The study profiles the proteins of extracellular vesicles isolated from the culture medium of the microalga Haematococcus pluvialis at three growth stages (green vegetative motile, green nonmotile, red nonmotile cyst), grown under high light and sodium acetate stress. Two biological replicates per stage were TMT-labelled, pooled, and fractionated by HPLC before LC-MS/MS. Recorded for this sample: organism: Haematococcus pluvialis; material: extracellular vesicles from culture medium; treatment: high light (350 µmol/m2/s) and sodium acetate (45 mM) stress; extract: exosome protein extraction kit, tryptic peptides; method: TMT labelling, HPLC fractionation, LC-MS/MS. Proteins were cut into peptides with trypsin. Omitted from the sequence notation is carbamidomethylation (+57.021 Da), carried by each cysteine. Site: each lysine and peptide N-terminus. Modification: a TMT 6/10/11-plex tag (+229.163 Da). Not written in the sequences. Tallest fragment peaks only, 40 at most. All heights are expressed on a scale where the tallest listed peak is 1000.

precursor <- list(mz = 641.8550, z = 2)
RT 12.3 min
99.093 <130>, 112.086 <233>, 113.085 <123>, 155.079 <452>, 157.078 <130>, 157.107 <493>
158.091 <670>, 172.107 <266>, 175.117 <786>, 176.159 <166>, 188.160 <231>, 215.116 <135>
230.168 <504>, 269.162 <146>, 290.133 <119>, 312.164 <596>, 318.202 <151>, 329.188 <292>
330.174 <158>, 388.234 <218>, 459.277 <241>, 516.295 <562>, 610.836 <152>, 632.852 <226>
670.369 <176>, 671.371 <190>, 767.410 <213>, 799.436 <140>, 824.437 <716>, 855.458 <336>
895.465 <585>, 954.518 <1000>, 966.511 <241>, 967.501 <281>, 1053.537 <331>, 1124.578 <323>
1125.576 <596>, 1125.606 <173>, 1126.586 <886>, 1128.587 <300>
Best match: SAAGPGQGVPGR (confident)
Molecular formula: C51[13C]4H92N17[15N]O17; Calculated monoisotopic mass: 1281.6992 Da; Mass error: -3.0 ppm; Share of listed intensity explained: 63%; Order taken from the database: P5-G6, Q7-G8, P10-G11
Peak labels:
y1 +R: 175.117
y3 +PG: 329.188
y8: 767.410
y9 +G: 824.437
y10 +A: 895.465
y11 +A: 966.511
b2 +SA: 388.234
b3 +A: 459.277
b4 +G: 516.295
b6 +PG: 670.369
b8 +QG: 855.458
b9 +V: 954.518
y1-18: 157.107
y1-17: 158.091
y2-17: 215.116
y3-17: 312.164
parent-18(2+): 632.852
int(GP): 155.079
imm. R-17: 112.086
cleaved tag: 230.168